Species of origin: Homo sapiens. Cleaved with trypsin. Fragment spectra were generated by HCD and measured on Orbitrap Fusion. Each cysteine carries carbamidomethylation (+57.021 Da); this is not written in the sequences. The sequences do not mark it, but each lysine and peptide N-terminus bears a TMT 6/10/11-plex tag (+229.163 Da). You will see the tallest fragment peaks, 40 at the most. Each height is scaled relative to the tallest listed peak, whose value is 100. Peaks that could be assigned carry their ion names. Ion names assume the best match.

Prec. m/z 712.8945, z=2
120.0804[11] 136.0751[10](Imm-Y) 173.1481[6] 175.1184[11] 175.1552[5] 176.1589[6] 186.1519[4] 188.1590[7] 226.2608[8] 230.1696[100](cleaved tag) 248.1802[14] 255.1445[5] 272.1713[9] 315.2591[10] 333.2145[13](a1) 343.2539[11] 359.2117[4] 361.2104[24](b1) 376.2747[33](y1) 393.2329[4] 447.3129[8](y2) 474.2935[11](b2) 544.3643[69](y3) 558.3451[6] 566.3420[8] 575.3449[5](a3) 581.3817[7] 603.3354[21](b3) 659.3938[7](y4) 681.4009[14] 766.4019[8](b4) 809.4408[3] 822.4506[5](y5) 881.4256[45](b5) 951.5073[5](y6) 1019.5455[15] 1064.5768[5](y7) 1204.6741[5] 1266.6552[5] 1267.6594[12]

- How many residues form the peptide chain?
  Peptide length = 8 residues.

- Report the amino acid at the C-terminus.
  Residue: lysine (K).

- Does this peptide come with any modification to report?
  Nope.

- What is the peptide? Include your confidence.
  {"MLEYDPAK": "99%"}

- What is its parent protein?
  Dual specificity protein kinase CLK1 (CLK1, P49759), residues 457 to 464.